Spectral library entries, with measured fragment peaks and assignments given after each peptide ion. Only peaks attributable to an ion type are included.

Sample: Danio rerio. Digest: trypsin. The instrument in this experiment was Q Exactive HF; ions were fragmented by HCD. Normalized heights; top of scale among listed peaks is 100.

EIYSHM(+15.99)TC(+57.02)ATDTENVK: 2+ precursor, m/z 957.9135
147.113	15	y_1
215.139	15	a_2
225.098	9	int SH
243.135	11	b_2
246.182	11	y_2
343.198	7	y_3-17
360.227	16	y_3
493.228	10	b_4
590.317	33	y_5
612.283	14	b_5-18
630.294	10	b_5
679.803	8	y_12-64(2+)
705.333	13	y_6
711.800	33	y_12(2+)
746.316	11	y_13-18(2+)
755.317	29	y_13(2+)
777.320	12	b_6
806.403	10	y_7
836.851	29	y_14(2+)
876.360	12	b_15-17(2+)
877.428	18	y_8
925.913	100	precursor-64(2+)
948.912	83	precursor-18(2+)
1037.471	15	y_9
1109.435	10	b_9
1138.502	29	y_10
1192.472	9	b_10-18
1221.539	23	y_11-64
1261.514	9	b_11-64
1285.536	15	y_11
1325.500	12	b_11
1422.587	13	y_12
1555.606	8	b_13
Estimated confidence: firm

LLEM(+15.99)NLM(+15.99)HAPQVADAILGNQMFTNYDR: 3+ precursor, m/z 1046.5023
175.119	35	y_1
199.181	13	a_2
226.119	15	int PQ
227.175	13	b_2
290.147	15	y_2
300.156	10	int DAI
325.189	11	int PQV
453.208	14	y_3
511.252	11	int PQVAD
567.250	29	y_4
655.817	21	b_11(2+)
668.299	27	y_5
705.352	22	b_12(2+)
740.860	17	b_13(2+)
798.384	38	b_14(2+)
815.363	32	y_6
820.393	10	y_14-18(2+)
825.400	11	b_15-17(2+)
833.900	30	b_15(2+)
834.402	42	b_15(2+) M+1
890.439	13	b_16(2+)
946.408	26	y_7
1085.521	16	b_9
1188.522	14	y_9
1204.540	13	y_21(2+)
1228.520	14	y_10-17
1245.535	100	y_10
1310.611	17	b_11
1358.630	50	y_11
Estimated confidence: firm

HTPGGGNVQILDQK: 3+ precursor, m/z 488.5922
147.114	50	y_1
239.113	14	b_2
257.162	15	y_2-18
258.146	52	y_2-17
275.172	24	y_2
390.201	32	y_3
450.210	18	b_5
503.286	52	y_4
616.373	47	y_5
621.275	100	b_7
727.407	29	y_6-17
744.432	27	y_6
848.408	15	b_9
Estimated confidence: firm

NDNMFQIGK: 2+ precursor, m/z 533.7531
147.113	78	y_1
202.081	69	a_2
204.134	68	y_2
230.077	74	b_2
317.218	60	y_3
592.343	100	y_5
723.379	61	y_6
837.429	98	y_7
Estimated confidence: firm

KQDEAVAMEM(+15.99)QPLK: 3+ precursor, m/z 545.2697
147.113	54	y_1
357.250	97	y_3
572.267	100	b_5
632.342	55	y_5
671.339	74	b_6
742.367	72	b_7
761.386	88	y_6
892.419	71	y_7
Estimated confidence: firm